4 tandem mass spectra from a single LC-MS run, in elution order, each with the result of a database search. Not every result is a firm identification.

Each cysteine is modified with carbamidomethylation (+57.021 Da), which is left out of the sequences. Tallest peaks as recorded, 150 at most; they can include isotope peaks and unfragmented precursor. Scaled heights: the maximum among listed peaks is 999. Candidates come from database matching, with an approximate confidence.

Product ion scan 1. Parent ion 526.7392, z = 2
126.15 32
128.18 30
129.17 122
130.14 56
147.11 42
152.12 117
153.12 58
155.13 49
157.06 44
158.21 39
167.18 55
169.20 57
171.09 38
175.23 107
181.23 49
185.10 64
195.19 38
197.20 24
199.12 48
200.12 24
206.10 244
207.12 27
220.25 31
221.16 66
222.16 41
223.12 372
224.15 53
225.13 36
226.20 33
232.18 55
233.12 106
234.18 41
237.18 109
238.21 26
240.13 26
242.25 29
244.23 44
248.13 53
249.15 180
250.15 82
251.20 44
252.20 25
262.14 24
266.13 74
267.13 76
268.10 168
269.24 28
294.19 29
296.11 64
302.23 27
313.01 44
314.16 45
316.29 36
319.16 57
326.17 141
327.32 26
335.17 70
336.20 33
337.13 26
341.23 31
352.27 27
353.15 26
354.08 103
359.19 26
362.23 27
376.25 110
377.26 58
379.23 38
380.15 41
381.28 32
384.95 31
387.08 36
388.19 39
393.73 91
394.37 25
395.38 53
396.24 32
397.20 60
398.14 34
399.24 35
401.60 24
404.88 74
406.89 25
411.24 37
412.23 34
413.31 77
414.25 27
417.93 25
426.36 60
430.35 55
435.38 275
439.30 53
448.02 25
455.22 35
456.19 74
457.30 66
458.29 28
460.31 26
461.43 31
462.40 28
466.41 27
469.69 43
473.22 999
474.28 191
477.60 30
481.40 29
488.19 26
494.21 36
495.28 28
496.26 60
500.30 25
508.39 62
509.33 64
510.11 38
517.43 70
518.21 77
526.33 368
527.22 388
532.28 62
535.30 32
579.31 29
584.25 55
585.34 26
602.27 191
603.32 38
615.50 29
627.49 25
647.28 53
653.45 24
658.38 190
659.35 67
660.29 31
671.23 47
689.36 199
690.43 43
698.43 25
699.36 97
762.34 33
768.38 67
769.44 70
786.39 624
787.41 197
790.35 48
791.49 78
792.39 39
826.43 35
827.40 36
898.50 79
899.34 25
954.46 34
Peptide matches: no confident match

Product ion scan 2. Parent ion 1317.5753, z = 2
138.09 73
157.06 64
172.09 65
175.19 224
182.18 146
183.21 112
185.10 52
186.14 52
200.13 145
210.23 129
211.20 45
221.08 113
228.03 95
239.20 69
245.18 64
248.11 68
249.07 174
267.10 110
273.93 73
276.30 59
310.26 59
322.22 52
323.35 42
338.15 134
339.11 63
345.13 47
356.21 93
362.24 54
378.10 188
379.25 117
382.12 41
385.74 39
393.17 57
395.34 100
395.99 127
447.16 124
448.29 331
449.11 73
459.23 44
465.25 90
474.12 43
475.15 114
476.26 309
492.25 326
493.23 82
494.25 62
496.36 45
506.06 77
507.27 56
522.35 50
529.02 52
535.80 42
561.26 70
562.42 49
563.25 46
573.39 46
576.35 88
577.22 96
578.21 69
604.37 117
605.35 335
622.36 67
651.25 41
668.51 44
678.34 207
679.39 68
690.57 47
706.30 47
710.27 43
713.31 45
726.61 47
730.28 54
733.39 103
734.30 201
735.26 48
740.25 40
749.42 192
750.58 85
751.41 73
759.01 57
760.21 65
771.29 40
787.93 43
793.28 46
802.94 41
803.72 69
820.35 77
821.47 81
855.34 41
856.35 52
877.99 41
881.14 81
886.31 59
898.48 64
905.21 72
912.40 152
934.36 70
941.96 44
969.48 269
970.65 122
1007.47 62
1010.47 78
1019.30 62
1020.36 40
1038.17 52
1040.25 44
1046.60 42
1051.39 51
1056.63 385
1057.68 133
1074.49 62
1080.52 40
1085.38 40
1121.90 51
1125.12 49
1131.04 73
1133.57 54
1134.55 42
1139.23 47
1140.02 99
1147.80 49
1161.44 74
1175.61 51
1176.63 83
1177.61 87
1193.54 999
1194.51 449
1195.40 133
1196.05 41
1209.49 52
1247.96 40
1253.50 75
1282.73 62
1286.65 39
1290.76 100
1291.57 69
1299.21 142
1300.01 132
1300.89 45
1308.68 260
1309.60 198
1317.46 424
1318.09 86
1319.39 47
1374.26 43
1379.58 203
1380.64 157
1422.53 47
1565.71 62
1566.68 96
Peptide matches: no reliable match

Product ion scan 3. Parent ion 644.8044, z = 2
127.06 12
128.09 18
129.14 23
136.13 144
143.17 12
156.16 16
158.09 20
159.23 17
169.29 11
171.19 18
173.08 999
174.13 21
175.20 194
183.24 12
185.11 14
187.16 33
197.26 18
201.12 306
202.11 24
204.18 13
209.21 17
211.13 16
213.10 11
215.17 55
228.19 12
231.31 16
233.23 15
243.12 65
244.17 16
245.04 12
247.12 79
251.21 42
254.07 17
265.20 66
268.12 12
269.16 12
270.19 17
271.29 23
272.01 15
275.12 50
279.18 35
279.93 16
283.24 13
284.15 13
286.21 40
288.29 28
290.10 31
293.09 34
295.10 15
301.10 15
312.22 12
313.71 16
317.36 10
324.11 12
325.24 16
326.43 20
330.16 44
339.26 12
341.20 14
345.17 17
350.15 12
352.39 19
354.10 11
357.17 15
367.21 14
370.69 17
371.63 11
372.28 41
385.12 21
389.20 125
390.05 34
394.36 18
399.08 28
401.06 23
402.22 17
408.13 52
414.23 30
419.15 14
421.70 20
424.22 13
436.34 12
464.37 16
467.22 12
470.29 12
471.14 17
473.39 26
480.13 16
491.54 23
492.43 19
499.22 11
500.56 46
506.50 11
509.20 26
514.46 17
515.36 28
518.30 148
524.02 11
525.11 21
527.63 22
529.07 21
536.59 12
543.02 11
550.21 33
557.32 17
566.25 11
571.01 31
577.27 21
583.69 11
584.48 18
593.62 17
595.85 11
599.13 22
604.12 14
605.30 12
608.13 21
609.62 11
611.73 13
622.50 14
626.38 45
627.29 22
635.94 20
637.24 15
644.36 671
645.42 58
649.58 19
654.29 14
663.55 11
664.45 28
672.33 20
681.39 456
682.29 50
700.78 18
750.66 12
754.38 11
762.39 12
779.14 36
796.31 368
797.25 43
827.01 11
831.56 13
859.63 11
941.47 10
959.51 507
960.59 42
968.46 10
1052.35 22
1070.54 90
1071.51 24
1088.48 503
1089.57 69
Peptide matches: unknown

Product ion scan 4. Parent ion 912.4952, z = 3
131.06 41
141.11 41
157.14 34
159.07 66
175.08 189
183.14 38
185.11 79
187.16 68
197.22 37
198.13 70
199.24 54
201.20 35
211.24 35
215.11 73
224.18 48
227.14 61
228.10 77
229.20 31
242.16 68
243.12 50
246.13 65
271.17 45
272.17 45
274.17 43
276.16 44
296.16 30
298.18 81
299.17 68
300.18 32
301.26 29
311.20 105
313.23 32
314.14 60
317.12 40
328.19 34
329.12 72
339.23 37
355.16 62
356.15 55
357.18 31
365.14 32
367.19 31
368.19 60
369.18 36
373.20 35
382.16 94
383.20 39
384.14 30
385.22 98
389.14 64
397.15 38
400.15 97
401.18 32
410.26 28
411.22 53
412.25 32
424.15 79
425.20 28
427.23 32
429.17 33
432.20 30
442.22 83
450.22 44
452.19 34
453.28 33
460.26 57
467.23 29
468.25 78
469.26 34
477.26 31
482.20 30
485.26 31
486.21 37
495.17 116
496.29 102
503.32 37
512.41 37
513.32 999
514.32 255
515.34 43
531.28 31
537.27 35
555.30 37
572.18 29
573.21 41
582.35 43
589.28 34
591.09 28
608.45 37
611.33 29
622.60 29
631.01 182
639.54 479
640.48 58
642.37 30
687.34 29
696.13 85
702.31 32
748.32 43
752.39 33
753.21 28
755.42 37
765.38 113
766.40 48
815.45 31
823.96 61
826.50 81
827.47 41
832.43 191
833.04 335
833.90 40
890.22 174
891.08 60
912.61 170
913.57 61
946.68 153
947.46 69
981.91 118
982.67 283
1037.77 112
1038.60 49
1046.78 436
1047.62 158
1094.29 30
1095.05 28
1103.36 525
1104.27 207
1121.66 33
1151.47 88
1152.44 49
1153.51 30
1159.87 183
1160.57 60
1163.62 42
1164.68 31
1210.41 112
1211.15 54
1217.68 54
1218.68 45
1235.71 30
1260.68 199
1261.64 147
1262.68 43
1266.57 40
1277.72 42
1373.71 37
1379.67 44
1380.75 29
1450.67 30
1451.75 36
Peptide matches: no peptide assigned

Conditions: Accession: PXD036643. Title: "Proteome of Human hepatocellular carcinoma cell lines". organism=Homo sapiens. Recorded for this sample: run type: fraction series; strain: HCCLM3; material: cultured cells; health: hepatocellular carcinoma; medium: DMEM with 10% fetal bovine serum; extract: whole-cell lysate tryptic peptides, high-pH reversed-phase fractionated; fraction: 1. The protein sample was treated with trypsin for digestion. Instrument: Q Exactive HF (fragmentation by HCD). The fragment scans are low resolution (about ±0.5 m/z).